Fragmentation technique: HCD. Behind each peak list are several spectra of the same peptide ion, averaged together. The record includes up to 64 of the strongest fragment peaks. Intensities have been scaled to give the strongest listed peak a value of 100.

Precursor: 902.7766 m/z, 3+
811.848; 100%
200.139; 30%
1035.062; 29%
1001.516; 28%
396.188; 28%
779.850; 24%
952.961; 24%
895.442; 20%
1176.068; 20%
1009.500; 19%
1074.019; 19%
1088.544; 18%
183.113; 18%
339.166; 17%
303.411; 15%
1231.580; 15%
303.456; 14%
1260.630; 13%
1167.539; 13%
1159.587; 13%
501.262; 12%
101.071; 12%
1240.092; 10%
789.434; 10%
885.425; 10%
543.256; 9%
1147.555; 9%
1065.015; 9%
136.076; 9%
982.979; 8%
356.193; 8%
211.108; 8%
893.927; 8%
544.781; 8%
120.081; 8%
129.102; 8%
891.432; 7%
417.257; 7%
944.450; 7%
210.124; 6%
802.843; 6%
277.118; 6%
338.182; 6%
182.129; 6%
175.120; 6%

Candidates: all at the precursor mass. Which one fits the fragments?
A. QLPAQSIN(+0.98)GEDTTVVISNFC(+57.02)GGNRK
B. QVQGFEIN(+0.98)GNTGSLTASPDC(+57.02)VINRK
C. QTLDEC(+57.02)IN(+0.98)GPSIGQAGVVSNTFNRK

Answer B: QVQGFEIN(+0.98)GNTGSLTASPDC(+57.02)VINRK. Count of matched b and y ions: 1 for A, 15 for B and 2 for C.

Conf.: firm, 98%
Fragment annotation:
200.139 → a2
1001.516 → y8
396.188 → b4-NH3
952.961 → y18²⁺
895.442 → y17²⁺
1176.068 → y22²⁺
1009.500 → y19²⁺
1074.019 → y20²⁺
339.166 → b3-NH3
1231.580 → y23-NH3²⁺
1260.630 → y11
1167.539 → y22-NH3²⁺
1159.587 → y10
501.262 → y8²⁺
101.071 → a1
1240.092 → y23²⁺
789.434 → y6
543.256 → b5-NH3
1147.555 → y21²⁺
1065.015 → y20-H2O²⁺
356.193 → b3
211.108 → b2-NH3
544.781 → y9²⁺
120.081 → immonium F
129.102 → y1-H2O
417.257 → y3
944.450 → y18-NH3²⁺
210.124 → b2-H2O
277.118 → internal FE
338.182 → b3-H2O